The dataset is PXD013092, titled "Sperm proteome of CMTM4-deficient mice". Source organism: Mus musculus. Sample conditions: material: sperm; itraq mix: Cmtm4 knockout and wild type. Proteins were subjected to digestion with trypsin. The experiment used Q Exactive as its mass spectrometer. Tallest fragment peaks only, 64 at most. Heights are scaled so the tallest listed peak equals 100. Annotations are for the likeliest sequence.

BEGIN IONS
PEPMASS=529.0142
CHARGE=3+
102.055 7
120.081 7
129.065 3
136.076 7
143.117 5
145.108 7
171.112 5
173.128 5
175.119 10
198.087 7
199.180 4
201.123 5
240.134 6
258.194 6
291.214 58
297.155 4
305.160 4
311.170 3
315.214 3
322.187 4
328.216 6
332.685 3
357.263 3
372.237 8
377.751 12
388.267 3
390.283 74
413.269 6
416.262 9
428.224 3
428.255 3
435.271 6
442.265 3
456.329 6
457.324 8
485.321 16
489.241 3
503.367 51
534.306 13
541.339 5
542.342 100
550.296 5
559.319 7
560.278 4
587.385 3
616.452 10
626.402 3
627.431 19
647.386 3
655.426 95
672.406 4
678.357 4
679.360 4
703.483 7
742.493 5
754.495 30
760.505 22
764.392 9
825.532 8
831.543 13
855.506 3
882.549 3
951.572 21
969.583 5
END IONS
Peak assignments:
y1 +K(+144.10): 291.214
y2 +V: 390.283
y3 +L: 503.367
y4 +L: 616.452
y5 +S: 703.483
y6 +G: 760.505
y7 +A: 831.543
b2 +(+144.10)-GL: 315.214
b3 +G: 372.237
b4 +L: 485.321
b5 +G: 542.342
b6 +I: 655.426
b7 +V: 754.495
b8 +A: 825.532
b9 +G: 882.549
b10 +S: 969.583
y6-H2O: 742.493
b10-H2O: 951.572
a4: 457.324
a6: 627.431
int. AG: 129.065
int. LG-CO: 143.117
int. LG: 171.112
int. SL-CO: 173.128
int. SL: 201.123
cleaved tag: 145.108
Rank 1: (+144.10)-GLGLGIVAGSLLVK(+144.10) (high)
Elemental formula: C68[13C]6H133N17[15N]2O18
Monoisotopic mass: 1584.0218 Da
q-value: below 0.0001
Taxon: Mus musculus
Measured neutral mass: 1584.021 Da